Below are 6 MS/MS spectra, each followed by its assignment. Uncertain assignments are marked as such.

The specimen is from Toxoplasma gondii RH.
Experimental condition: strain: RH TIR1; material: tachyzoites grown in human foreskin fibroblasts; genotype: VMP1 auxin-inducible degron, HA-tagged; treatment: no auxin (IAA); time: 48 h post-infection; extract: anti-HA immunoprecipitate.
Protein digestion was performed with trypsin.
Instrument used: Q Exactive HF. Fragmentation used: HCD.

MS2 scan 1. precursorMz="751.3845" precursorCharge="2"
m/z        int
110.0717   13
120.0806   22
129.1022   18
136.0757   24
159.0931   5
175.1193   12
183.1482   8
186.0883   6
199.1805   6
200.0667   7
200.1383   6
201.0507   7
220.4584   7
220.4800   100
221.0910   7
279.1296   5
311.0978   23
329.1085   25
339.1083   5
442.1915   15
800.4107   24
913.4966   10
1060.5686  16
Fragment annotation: {"y1": 175.1193, "y7": 800.4107, "y8": 913.4966, "y9": 1060.5686, "b2": 201.0507, "b3": 329.1085, "b4": 442.1915, "b3-18": 311.0978, "int. GQ": 186.0883, "imm(H)": 110.0717, "imm(F)": 120.0806}
Possible sequences:
- (fo)-DGQLFLGGFQHVR	85%
- something unlisted	15%
Chemical formula: C68H100N20O19

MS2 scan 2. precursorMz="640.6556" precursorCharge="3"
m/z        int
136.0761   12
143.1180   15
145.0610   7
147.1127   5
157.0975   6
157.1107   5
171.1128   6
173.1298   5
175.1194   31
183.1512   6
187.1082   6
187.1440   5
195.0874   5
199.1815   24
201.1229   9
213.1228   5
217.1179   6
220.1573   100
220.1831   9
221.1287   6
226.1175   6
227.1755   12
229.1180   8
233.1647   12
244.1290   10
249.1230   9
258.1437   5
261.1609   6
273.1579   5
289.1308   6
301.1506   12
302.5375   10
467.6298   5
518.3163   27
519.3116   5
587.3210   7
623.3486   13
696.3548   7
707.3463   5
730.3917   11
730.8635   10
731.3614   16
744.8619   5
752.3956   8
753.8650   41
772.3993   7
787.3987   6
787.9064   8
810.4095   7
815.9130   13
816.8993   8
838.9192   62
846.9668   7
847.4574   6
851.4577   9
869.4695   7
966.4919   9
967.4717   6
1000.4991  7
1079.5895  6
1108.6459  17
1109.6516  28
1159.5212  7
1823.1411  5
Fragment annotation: {"y1": 175.1194, "y4": 518.3163, "y6": 730.3917, "y10^2": 587.3210, "y12^2": 696.3548, "y13^2": 753.8650, "y14^2": 810.4095, "y15^2": 838.9192, "b2": 145.0610, "b3": 244.1290, "b4": 301.1506, "y2-17": 289.1308, "y7-17": 869.4695, "y8-17": 1000.4991, "y13-18^2": 744.8619, "b3-18": 226.1175, "a4": 273.1579}
Possible sequences:
- SGVGIS(fo)SMGVMRPDLVMR	85%
- something unlisted	15%
Chemical formula: C79H138N24O25S3

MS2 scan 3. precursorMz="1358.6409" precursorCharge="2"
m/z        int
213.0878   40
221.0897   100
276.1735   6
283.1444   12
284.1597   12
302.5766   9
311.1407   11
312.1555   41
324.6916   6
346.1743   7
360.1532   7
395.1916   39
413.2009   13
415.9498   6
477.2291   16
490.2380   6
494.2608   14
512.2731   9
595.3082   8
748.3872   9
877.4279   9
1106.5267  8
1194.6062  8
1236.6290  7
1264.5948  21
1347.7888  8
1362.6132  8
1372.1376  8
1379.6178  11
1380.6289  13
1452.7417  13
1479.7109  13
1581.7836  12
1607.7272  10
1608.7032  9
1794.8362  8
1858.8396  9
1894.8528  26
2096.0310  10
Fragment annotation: {"y4": 477.2291, "y7": 748.3872, "y8": 877.4279, "y10": 1106.5267, "y12": 1264.5948, "y13": 1379.6178, "y15": 1607.7272, "y17": 1894.8528, "b2": 311.1407, "y13-17": 1362.6132, "a2": 283.1444, "int. PDV": 312.1555, "int. FPD": 360.1532, "int. PDVT": 413.2009, "y13 M+1": 1380.6289}
Possible sequences:
- YFPDVTVTWEVDGTTQT(fo)TGIENSK	30%
- YFPDVTVTWEVDGTTQTT(fo)GIENSK	5%
- something unlisted	65%

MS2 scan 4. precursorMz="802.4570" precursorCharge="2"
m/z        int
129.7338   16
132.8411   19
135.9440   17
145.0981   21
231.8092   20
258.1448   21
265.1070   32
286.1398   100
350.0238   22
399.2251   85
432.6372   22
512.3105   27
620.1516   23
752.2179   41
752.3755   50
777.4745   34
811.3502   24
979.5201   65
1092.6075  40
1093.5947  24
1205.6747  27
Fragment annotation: {"y6": 777.4745, "y8": 979.5201, "y9": 1092.6075, "y10": 1205.6747, "b3": 286.1398, "b4": 399.2251, "b5": 512.3105, "a3": 258.1448}
Possible sequences:
- (fo)-SGLLLLSDFTQILR	30%
- S(fo)GLLLLSDFTQILR	5%
- something unlisted	65%

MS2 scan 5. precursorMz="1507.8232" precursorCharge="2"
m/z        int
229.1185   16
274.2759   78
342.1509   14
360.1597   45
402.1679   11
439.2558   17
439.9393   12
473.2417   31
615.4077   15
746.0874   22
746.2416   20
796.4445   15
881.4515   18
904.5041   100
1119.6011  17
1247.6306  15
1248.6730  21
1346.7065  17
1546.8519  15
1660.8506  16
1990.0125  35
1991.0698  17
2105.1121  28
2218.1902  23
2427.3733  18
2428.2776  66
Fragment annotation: {"y7": 904.5041, "y9": 1119.6011, "y10": 1247.6306, "y11": 1346.7065, "y13": 1546.8519, "y18": 1990.0125, "y20": 2218.1902, "y22": 2428.2776, "b2": 229.1185, "b3": 360.1597, "b4": 473.2417, "b3-18": 342.1509, "int. PLID": 439.2558}
Possible sequences:
- EVMLLPLIDGSALN(deam)SLVQSQPPFLFQR at M+1	80%
- EVMLLPLIDGSALNSLVQSQPPFLFQR at M+2	10%

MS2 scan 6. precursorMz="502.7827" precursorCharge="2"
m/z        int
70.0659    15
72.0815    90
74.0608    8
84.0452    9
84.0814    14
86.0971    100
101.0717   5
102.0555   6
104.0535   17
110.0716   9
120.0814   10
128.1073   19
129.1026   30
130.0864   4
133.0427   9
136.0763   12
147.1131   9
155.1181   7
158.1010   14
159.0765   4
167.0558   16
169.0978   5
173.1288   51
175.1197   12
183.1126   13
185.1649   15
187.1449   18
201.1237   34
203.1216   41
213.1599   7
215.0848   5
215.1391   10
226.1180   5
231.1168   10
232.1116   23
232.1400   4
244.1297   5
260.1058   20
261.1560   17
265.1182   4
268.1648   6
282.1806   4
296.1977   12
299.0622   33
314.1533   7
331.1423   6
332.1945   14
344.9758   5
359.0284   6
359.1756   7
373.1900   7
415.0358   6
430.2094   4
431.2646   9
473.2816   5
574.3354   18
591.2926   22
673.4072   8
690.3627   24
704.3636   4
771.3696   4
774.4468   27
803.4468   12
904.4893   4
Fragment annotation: {"y1": 175.1197, "y4": 473.2816, "y5": 574.3354, "y6": 673.4072, "y7": 774.4468, "b2": 231.1168, "b3-18": 314.1533, "a2": 203.1216, "imm(V)": 72.0815, "imm(T)": 74.0608, "imm(Q-17)": 84.0452, "imm(Q)": 101.0717, "imm(M)": 104.0535}
Possible sequences:
- MVTVTVQAR	85%
- something unlisted	15%
Chemical formula: C42H77N13O13S
Cleavage: one end was not made by the enzyme